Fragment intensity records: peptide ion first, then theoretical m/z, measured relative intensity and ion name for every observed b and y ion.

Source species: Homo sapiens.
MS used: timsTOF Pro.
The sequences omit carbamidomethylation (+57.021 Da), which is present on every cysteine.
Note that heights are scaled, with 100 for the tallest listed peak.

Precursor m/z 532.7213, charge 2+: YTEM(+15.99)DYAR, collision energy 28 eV
[246.156,92] (y2)
[265.118,68] (b2)
[409.219,72] (y3)
[524.246,64] (y4)
[671.282,51] (y5)
[800.324,100] (y6)
[901.372,35] (y7)

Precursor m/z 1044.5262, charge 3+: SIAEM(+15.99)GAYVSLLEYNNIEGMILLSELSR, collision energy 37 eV
[401.203,50] (b4)
[591.310,100] (y5)
[676.297,43] (b7)
[704.394,70] (y6)
[817.478,81] (y7)
[876.453,84] (y15++)
[938.429,70] (b9)
[940.975,68] (y16++)
[1118.624,38] (y10)
[1247.666,36] (y11)
[1380.672,66] (b13)

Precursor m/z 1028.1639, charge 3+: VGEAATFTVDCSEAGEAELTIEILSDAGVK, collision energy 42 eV
[374.240,100] (y4)
[576.299,57] (y6)
[676.330,46] (b7)
[689.383,41] (y7)
[694.388,45] (y13++)
[777.378,53] (b8)
[794.427,51] (y15++)
[931.509,68] (y9)
[991.473,72] (b10)

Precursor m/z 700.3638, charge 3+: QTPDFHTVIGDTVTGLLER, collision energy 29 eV
[304.162,30] (y2)
[327.166,20] (b3)
[344.703,39] (y6++)
[394.237,19] (y7++)
[414.188,34] (b7++)
[417.246,19] (y3)
[463.722,22] (b8++)
[520.264,36] (b9++)
[530.330,19] (y4)
[530.785,24] (y10++)
[587.327,32] (y11++)
[587.351,80] (y5)
[606.288,14] (b11++)
[656.812,21] (b12++)
[688.399,100] (y6)
[706.346,27] (b13++)
[726.321,20] (b6)
[755.915,14] (y14++)
[756.870,22] (b14++)
[787.467,16] (y7)
[827.368,20] (b7)
[888.515,29] (y8)
[926.437,34] (b8)
[935.489,42] (y17++)
[986.013,37] (y18++)
[1003.542,8] (y9)
[1039.521,23] (b9)
[1060.563,15] (y10)
[1173.647,19] (y11)

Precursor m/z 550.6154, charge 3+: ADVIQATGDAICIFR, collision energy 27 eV
[399.224,49] (b4)
[435.271,49] (y3)
[595.302,88] (y4)
[598.320,9] (b6)
[756.389,100] (b8)
[779.423,86] (y6)
[942.453,41] (b10)